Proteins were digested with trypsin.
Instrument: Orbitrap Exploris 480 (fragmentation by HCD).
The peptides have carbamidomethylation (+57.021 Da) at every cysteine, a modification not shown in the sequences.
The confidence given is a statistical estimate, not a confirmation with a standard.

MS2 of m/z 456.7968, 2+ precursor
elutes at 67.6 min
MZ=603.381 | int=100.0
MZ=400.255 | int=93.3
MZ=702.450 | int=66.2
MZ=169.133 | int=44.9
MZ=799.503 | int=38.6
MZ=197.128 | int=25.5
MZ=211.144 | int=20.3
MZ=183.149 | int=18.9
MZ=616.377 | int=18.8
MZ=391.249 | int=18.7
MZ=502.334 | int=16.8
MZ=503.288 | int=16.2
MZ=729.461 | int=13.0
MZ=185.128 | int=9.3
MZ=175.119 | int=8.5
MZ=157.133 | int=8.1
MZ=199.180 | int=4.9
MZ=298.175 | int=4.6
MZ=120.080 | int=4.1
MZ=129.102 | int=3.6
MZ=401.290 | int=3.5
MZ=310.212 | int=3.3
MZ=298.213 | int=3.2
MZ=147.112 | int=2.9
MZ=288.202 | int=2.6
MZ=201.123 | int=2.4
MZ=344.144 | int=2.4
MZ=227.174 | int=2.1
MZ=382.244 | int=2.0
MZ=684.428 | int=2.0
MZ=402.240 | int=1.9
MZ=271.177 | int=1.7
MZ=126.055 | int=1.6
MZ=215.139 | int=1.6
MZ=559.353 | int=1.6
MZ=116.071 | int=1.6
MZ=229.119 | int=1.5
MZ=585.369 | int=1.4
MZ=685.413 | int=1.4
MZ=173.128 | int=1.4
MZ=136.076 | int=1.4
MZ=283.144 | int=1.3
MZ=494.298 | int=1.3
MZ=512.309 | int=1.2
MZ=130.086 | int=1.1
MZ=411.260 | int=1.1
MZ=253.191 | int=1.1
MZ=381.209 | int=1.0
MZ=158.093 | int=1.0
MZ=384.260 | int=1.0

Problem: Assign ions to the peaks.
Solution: y1 175.12; y2 288.20; y3 401.29; y4 502.33; y5 603.38; y6 702.45; y7 799.50; y7^2+ 400.26; b2 211.14; b3 310.21; b4 411.26; b5 512.31; y1-NH3 158.09; y2-NH3 271.18; y3-NH3 384.26; y5-H2O 585.37; y7-H2O^2+ 391.25; b5-H2O 494.30; a2 183.15; PV-CO internal 169.13; VT-CO internal 173.13; PV internal 197.13; LL-CO internal 199.18; VT internal 201.12; TL internal 215.14; LL internal 227.17; PVT internal 298.18

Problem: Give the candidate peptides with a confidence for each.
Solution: LPVTTLLR, probability 0.99

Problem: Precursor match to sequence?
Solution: Calc. m/z 456.7975, error -1.5 ppm.

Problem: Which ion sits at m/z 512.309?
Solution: That peak, m/z 512.309, is b5: the first 5 residues (LPVTT), charge 1+.

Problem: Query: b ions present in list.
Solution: b2, b3, b4 and b5.

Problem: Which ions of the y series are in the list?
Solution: y1, y2, y3, y4, y5, y6 and y7.